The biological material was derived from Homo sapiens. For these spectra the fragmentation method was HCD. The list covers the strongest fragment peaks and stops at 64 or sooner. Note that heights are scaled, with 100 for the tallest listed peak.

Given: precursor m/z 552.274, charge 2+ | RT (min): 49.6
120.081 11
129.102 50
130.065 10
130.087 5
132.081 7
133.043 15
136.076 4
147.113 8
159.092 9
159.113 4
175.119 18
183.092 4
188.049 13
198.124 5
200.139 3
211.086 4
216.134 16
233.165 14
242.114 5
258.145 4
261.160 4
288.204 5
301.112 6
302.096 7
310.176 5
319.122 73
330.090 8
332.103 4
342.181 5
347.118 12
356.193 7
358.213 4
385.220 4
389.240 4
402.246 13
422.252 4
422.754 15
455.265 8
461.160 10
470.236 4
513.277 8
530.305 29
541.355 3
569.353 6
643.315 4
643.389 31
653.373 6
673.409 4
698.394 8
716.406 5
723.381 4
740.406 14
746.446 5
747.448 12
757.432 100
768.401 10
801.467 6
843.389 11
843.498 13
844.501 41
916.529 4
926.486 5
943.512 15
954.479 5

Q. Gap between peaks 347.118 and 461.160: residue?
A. Observed 114.042, residue mass 114.043, matched to asparagine (N).

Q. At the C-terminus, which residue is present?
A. R, arginine.

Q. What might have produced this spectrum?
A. C(cam)WNLQNIR (very high)

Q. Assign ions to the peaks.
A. y6 = 757.432, a2 = 319.122, y5 = 643.389, y4 = 530.305, y1 = 175.119, a1 = 133.043, y7 = 943.512, y6-NH3 = 740.406, y3 = 402.246, b2 = 347.118, b3 = 461.160, Imm-W = 159.092, y4-NH3 = 513.277, internal NLQ = 356.193, y2 = 288.204, y7-NH3 = 926.486, y3-NH3 = 385.220, internal NLQN = 470.236

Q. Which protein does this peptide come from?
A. Serrate RNA effector molecule homolog (SRRT, Q9BXP5), residues 479 to 486.

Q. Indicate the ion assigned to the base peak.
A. Peak at m/z 757.432, assigned y6: the last 6 residues (NLQNIR), charge 1+.

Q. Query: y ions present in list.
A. y1, y2, y3, y4, y5, y6 and y7.

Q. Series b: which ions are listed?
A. b2 and b3.